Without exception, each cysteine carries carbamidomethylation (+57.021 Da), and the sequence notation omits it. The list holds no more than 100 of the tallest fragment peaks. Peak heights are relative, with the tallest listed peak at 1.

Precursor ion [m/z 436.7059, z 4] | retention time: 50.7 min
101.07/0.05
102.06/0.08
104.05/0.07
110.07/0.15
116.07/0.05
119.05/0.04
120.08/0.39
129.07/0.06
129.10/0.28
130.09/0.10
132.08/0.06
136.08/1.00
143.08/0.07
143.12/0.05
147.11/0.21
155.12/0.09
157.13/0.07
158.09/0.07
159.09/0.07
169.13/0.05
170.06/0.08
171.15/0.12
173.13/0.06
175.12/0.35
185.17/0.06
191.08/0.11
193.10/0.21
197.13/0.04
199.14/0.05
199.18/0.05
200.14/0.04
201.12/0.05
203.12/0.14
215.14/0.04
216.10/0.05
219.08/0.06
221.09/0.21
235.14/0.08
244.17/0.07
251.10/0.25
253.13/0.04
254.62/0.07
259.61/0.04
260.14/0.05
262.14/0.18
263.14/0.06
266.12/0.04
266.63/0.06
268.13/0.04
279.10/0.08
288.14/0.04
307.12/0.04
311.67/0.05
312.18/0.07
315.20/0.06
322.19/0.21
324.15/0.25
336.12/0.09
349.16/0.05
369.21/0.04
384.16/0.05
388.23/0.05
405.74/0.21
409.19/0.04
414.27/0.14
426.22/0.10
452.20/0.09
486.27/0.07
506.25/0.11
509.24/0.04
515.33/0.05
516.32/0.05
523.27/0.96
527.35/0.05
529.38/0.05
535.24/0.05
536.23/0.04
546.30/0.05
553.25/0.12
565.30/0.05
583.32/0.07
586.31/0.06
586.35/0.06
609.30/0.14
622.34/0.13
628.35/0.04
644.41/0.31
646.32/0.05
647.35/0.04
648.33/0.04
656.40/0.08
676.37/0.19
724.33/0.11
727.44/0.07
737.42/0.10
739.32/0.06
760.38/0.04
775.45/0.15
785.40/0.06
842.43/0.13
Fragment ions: Q immonium at 101.07, H immonium at 110.07, Y immonium at 136.08, y1-17 at 158.09, W immonium at 159.09, y1 at 175.12, y4(2+) at 262.14, b4-18(2+) at 268.13, y5(2+) at 311.67, y2 at 312.18, b2 at 324.15, int(DYG) at 336.12, int(PNH) at 349.16, int(YGY) at 384.16, y3-17 at 409.19, y3 at 426.22, b3 at 452.20, y4-17 at 506.25, y4 at 523.27, b4-18 at 535.24, b4-17 at 536.23, b4 at 553.25, y5 at 622.34, b6 at 739.32, y6 at 785.40, y7 at 842.43
First choice: WHQTADYGYVPNHR
Assignment confidence: very high, 99%
Alternative assignments: -
Monoisotopic mass: 1742.7914 Da
Precursor mass error: +1.8 ppm
Bonds covered: 11 of 13
Neutral mass: 1742.794 Da
Residues the ladder does not order: W1-H2, A5-D6

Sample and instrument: The sample was sourced from Dreissena rostriformis bugensis. The digesting enzyme was trypsin. Instrument for these spectra: Q Exactive HF-X.